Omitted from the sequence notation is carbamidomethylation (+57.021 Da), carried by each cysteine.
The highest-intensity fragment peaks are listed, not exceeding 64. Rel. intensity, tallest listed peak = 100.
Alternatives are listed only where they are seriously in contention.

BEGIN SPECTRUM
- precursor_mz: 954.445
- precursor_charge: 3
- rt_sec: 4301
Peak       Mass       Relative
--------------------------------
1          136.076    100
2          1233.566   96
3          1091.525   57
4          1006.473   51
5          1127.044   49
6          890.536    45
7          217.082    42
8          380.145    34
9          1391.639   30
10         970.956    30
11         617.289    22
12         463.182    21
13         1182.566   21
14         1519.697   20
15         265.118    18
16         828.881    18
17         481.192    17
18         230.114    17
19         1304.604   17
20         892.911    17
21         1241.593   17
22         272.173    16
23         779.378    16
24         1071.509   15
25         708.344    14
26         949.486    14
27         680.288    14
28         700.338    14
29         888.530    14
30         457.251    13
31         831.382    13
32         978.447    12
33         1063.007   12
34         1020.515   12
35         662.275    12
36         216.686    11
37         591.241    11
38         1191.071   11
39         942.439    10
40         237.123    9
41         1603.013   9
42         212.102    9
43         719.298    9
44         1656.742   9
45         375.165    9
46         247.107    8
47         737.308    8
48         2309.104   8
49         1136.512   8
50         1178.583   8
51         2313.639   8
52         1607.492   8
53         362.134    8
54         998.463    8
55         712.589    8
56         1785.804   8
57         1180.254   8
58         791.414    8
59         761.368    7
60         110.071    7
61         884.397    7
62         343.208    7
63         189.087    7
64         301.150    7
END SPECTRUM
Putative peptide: TDYTQAGIAGVGAHQSAPGTFMNENAPR (prob. 99%)
Molecular formula: C121H185N37O42S
Theoretical neutral mass: 2860.3199 Da
Cleavages seen: 22 of 27
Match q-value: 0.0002
Protein match: Uncharacterized protein (A0A0F7SGZ2)
Taxon: Phaffia rhodozyma
Order not fixed by the main ion series: T1-D2, G12-A13, G19-T20, N23-E24, P27-R28
Marked peaks: 110.07 Imm-H, 136.08 Imm-Y, 189.09 a2, 212.10 int. TQ-H2O, 217.08 b2, 230.11 int. TQ, 237.12 int. YT-CO, 247.11 int. YT-H2O, 265.12 int. YT, 272.17 y2, 301.15 int. TQA, 343.21 y3, 362.13 b3-H2O, 380.15 b3, 457.25 y4, 463.18 b4-H2O, 481.19 b4, 591.24 b5-H2O, 617.29 y11^2, 662.28 b6-H2O, 680.29 b6, 700.34 y6, 719.30 b7-H2O, 737.31 b7, 828.88 y15^2, 831.38 y7, 884.40 y17-NH3^2, 892.91 y17^2, 942.44 b20^2, 970.96 y19^2, 978.45 b10, 1006.47 y20^2, 1063.01 y21^2, 1091.53 y22^2, 1127.04 y23^2, 1136.51 y10, 1182.57 y24-NH3^2, 1191.07 y24^2, 1233.57 y11, 1241.59 y25^2, 1304.60 y12, 1391.64 y13, 1519.70 y14, 1656.74 y15

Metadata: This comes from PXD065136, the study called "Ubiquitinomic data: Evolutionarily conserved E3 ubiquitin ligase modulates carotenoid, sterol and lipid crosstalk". The sample derives from Phaffia rhodozyma. The sample: strain: CBS 6938; material: cells; time: 12 h culture; extract: K-ε-GG ubiquitin remnant peptide enrichment. The sample was digested using trypsin. MS/MS on Q Exactive HF-X, fragmentation by HCD.